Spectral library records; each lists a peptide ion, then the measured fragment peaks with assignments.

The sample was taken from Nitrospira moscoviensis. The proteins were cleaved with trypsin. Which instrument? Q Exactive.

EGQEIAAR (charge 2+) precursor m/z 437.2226
69.0338:10  70.0654:29  72.0810:96  74.0603:32  84.0444:22 [imm. E-H2O]  84.0809:20  86.0965:100 [imm. L/I]  101.0707:20 [imm. Q]  102.0548:30 [a1]  110.0708:26
112.0865:13 [imm. R-NH3]  115.0861:5  116.0702:5  129.0652:15  129.1015:28  130.0642:25  130.0857:8  140.0700:5  143.1171:5  147.1119:15
158.0914:11 [y1-NH3]  169.0596:13 [b2-H2O]  171.1479:15  175.0856:6  175.1177:58 [y1]  185.0910:6  185.1637:65  186.0863:10  186.1228:5  187.0702:6 [b2]
195.0747:8  199.1434:5  204.1329:17  212.1017:5  213.0860:6  213.1582:15  218.1479:8  223.6256:10  232.1068:9  240.0954:10
241.0793:8  244.1278:5  246.1542:8 [y2]  249.0965:21  253.1642:5  269.0904:39  276.1321:35  297.1171:12 [b3-H2O]  304.1271:10  317.1891:29 [y3]
318.1058:12  319.1594:14  336.1181:6  387.7173:5  428.2395:5  430.2756:16 [y4]  447.2505:9  458.2223:5  515.3159:9  559.3149:13 [y5]
562.2814:10  657.3273:6  661.3455:22  698.3730:5
Assignment confidence: 99%

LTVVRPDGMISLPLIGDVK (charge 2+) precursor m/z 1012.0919
143.1178:21  147.1131:73 [y1]  155.0699:44  155.0816:19  159.0918:20  169.1332:20  171.1128:16  173.1293:26  175.1191:41  183.1134:19
183.1491:54  185.1656:34  186.0874:18  197.1297:17 [b2-H2O]  201.1244:21  211.1448:68  215.1391:18 [b2]  216.0980:21  226.1193:16  226.1555:16
227.1028:29  233.1288:23  238.1420:17  240.1351:21  244.0920:26  246.1817:100 [y2]  247.1450:28  253.1659:17  254.1517:16  256.2021:27
261.1252:24  286.1408:22 [internal IGD]  296.1981:20 [b3-H2O]  298.1410:18  343.1624:27  346.2138:18  353.2184:29  389.1833:28 [internal GMIS]  397.2098:17  418.2319:39 [y4]
466.3065:25  490.2313:20  496.2813:51 [internal PLIGD]  531.3171:33 [y5]  569.3763:22 [b5]  589.3048:20  590.3043:25  695.3668:16  713.3844:26  741.4582:50 [y7]
781.4557:50 [b7]  801.4474:99  865.4738:24  893.4667:41  969.5231:17 [b9]  1169.6520:25 [b11]  1170.6296:17  1200.6571:18  1254.7307:41 [a12]  1282.7167:75 [b12]
1493.8516:21  1577.9504:16  1777.9872:41 [b17]  1780.0098:19
Assignment confidence: 99%

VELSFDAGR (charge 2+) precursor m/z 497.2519
70.0656:28  72.0812:100 [imm. V]  72.1527:14  74.0604:4  84.0447:4 [imm. E-H2O]  84.0810:11  86.0966:94 [imm. L/I]  87.0556:3  88.0396:8 [imm. D]  101.0709:3
102.0550:15 [imm. E]  110.0712:6  112.0870:5 [imm. R-NH3]  115.0866:4  120.0802:18 [imm. F]  127.0866:3  129.1018:20  136.0750:15  139.0748:3  141.1018:4
143.0811:4  147.1124:6  153.5855:3  156.1014:3  158.0922:6 [y1-NH3]  169.0966:6  171.1485:8  173.1276:3  175.1184:30 [y1]  183.1123:10
185.1647:4  186.1230:26  197.1264:4  201.1223:74 [a2]  201.1412:4  207.1117:3  214.1176:6  215.1169:3  215.1387:9 [internal EL-CO]  229.1170:59 [b2]
232.1108:5  232.1390:5 [y2]  243.1324:4 [internal EL]  263.1027:3 [internal FD]  286.1501:3 [y3-NH3]  288.2032:4  303.1751:39 [y3]  303.2044:4  312.1781:12  350.1335:3 [internal SFD]
374.2358:3  401.1742:3 [y4-NH3]  418.2020:12 [y4]  470.3499:3  565.2738:12 [y5]  588.3059:3  652.3021:31 [y6]  664.3206:3  665.3246:5  747.3675:3 [y7-H2O]
765.3839:34 [y7]  777.4110:5  778.4111:8  894.4163:4 [y8]
Assignment confidence: 99%

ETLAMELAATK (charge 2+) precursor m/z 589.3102
84.0452:5 [imm. E-H2O]  84.0816:18 [imm. K-NH3]  86.0972:100 [imm. L/I]  87.0560:5  101.0716:3  102.0558:4 [a1]  104.0536:8 [imm. M]  110.0718:8  120.0813:10  129.1027:23 [y1-H2O]
130.0867:6 [y1-NH3]  136.0761:10  140.0711:5  143.1180:3  147.1131:13 [y1]  157.0975:14  157.1337:18  159.0922:3  167.0815:3  173.1290:12
175.1194:14  185.0925:14  185.1288:8  187.1447:7  195.0764:4  197.1288:6  200.0489:6  201.1238:10  203.1033:6 [a2]  213.0875:12 [b2-H2O]
215.1392:9  217.1330:3  231.0975:4 [b2]  248.1611:6 [y2]  260.1973:9  261.0923:3  280.1672:4  308.1612:6  310.2131:9  311.2163:12
319.1982:6 [y3]  326.1718:9 [b3-H2O]  328.2235:4  329.2239:4  332.1297:3 [internal AME]  361.1999:3  373.2824:4  374.2850:5  390.2358:6 [y4]  397.2084:5 [b4-H2O]
432.2370:5  474.3321:3  489.7443:5  503.3202:5 [y5]  579.3052:8  632.3634:5 [y6]  680.3538:8  747.4073:5  763.4030:8 [y7]  794.3946:13
834.4437:7 [y8]  864.4030:4  881.4275:20  978.4782:12
Assignment confidence: 99%

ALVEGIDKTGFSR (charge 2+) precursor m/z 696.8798
110.0720:3  112.0874:2 [imm. R-NH3]  120.0811:4 [imm. F]  122.0606:11  129.1027:24  130.0867:3  136.0762:10  137.0841:10  143.1180:6 [internal GI-CO]  147.1130:5
157.1339:69 [a2]  158.0926:3 [y1-NH3]  171.1130:3 [internal GI]  173.1295:4  175.1194:13 [y1]  185.1290:100 [b2]  185.1644:11 [internal LV-CO]  187.0718:3 [internal EG]  199.1083:8  201.1238:17 [internal VE-CO]
213.1602:6 [internal LV]  226.1194:7  226.1550:4  227.1029:15  229.1184:15 [internal VE]  239.1755:10  242.1508:4  244.1299:6 [internal DK]  244.1660:20  254.1525:3
258.1092:3  262.1521:4 [y2]  282.1454:3  284.1975:18 [b3]  286.1397:15 [internal VEG]  326.1725:4  371.1902:4  371.2345:3  399.2227:3 [internal LVEG]  405.7086:4 [y7++]
409.2175:3 [y3]  413.2389:2 [b4]  466.2417:15 [y4]  470.2626:4 [b5]  490.7630:13 [y9++]  546.2815:7 [y10-H2O++]  555.2825:8 [y10++]  567.2899:24 [y5]  604.8186:13 [y11++]  661.3544:3 [y12++]
738.3132:2  793.3903:4 [y7-NH3]  810.4114:38 [y7]  902.4919:2  923.4975:9 [y8]  962.4946:3  963.4834:3 [y9-NH3]  980.5178:44 [y9]  1065.5573:4  1091.5519:9 [y10-H2O]
1109.5612:41 [y10]  1111.5532:4  1164.6455:3  1208.6299:17 [y11]
Assignment confidence: 99%

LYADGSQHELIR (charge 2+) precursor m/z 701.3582
96.9464:10  102.0548:11 [imm. E]  110.0714:7 [imm. H]  115.0873:8  129.1015:41  136.0751:100 [imm. Y]  147.1122:13  153.5816:8  169.0959:8  171.0757:8
175.1181:41 [y1]  178.0520:17  209.0531:13  216.0967:21 [internal SQ]  218.0102:7  225.0411:9  226.0808:19  239.0941:10  244.0911:37 [internal ADG]  249.1583:65 [a2]
262.2448:9  272.1687:7  277.1539:22 [b2]  327.1268:13  401.2849:10 [y3]  470.2501:22 [y8++]  563.2804:9 [y10++]  667.3797:20 [y5]  695.5287:9  795.4581:9 [y6]
836.2101:11  862.2628:9  882.4666:17 [y7]  939.4954:34 [y8]  940.4788:14  968.6057:16  1027.4009:9  1054.5074:25 [y9]  1123.8704:9  1125.5580:45 [y10]
1126.5326:24
Assignment confidence: 99%